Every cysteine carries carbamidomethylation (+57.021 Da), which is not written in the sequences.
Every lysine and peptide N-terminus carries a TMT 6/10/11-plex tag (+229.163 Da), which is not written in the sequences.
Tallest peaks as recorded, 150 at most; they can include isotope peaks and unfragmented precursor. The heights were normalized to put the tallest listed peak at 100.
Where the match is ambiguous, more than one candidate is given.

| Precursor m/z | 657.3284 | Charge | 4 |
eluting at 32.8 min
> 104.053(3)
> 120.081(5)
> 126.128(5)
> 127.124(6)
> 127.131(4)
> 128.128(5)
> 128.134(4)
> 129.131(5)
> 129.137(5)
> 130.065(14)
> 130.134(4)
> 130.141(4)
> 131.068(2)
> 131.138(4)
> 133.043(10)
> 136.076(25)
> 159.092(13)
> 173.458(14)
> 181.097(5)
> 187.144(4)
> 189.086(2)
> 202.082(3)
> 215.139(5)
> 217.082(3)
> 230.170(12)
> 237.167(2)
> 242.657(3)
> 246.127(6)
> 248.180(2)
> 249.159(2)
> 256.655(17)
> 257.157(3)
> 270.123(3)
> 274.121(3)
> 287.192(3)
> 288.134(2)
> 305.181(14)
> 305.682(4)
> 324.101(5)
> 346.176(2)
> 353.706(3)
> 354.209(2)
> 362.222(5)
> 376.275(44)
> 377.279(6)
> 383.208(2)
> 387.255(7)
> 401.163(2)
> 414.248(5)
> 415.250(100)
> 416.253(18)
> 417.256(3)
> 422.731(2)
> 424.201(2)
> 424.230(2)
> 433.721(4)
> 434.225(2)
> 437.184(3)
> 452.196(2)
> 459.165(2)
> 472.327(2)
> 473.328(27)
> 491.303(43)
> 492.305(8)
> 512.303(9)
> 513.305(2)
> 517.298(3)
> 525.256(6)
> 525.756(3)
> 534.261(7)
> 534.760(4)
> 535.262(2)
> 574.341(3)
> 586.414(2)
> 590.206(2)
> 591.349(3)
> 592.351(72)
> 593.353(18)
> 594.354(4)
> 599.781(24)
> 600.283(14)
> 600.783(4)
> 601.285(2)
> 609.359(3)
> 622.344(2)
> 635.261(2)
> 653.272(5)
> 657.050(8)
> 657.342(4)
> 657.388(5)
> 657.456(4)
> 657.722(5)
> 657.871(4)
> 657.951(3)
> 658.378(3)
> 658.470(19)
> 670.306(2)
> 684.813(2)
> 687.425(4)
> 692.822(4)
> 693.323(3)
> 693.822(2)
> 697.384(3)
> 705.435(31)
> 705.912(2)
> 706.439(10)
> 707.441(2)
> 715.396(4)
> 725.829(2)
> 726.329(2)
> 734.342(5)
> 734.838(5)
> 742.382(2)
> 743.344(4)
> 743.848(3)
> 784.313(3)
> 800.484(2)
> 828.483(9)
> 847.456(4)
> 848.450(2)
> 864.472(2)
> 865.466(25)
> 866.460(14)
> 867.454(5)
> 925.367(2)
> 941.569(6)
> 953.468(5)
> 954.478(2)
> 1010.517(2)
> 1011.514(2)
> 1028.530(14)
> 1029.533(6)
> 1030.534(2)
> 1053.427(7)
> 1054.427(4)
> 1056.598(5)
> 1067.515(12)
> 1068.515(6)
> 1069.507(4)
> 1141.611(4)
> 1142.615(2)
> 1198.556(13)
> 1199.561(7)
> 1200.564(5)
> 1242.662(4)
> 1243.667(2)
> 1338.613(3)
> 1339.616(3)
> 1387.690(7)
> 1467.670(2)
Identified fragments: 104.05 = imm(M) | 126.13 = tag reporter | 127.12 = tag reporter | 127.13 = tag reporter | 128.13 = tag reporter | 128.13 = tag reporter | 129.13 = tag reporter | 129.14 = tag reporter | 130.13 = tag reporter | 130.14 = tag reporter | 131.14 = tag reporter | 133.04 = imm(C(cam)) | 136.08 = imm(Y) | 159.09 = imm(W) | 187.14 = internal TL-28 | 189.09 = internal TD-28 | 202.08 = internal SN | 215.14 = internal TL | 217.08 = internal TD | 230.17 = tag ion | 246.13 = internal CL-28 | 270.12 = internal WT-18 | 274.12 = internal CL | 287.19 = b1 | 288.13 = internal WT | 324.10 = internal YC | 376.28 = y1 | 377.28 = y1 M+1 | 387.26 = a2 | 415.25 = b2 | 416.25 = b2 M+1 | 417.26 = b2 M+2 | 424.23 = y5-18^2 | 437.18 = internal LYC | 452.20 = internal PPPC | 459.17 = internal PCSN | 491.30 = y2 | 492.31 = y2 M+1 | 512.30 = b3 | 513.31 = b3 M+1 | 574.34 = y3-18 | 590.21 = internal PCSNM | 591.35 = b4-18 | 592.35 = y3 | 593.35 = y3 M+1 | 594.35 = y3 M+2 | 609.36 = b4 | 653.27 = internal PPPCSN | 687.43 = y4-18 | 705.44 = y4 | 706.44 = y4 M+1 | 707.44 = y4 M+2 | 847.46 = y5-18 | 865.47 = y5 | 953.47 = b7 | 954.48 = b7 M+1 | 1010.52 = y6-18 | 1011.51 = y6-18 M+1 | 1028.53 = y6 | 1029.53 = y6 M+1 | 1030.53 = y6 M+2 | 1067.52 = b8 | 1068.52 = b8 M+1 | 1141.61 = y7 | 1142.62 = y7 M+1 | 1198.56 = b9 | 1199.56 = b9 M+1 | 1200.56 = b9 M+2 | 1242.66 = y8 | 1243.67 = y8 M+1 | 1467.67 = b11-18
Top hit: GQPPPCSNMWTLYCLTDK
Confidence: 0.99
Modified residues: only the fixed ones
Molecular formula: C110[13C]8H182N26[15N]2O33S3
Monoisotopic mass: 2625.2795 Da
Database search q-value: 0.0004
Protein's organism: Homo sapiens
Neutral mass: 2625.284 Da
Order not shown by the fragments: P5-S7

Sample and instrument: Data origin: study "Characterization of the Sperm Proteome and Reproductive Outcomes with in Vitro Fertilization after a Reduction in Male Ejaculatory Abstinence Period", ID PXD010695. Organism: Homo sapiens. Recorded for this sample: material: sperm from semen; clinical group: normal. Peptides were generated by digestion with trypsin. Instrument = Orbitrap Fusion; fragmentation = HCD.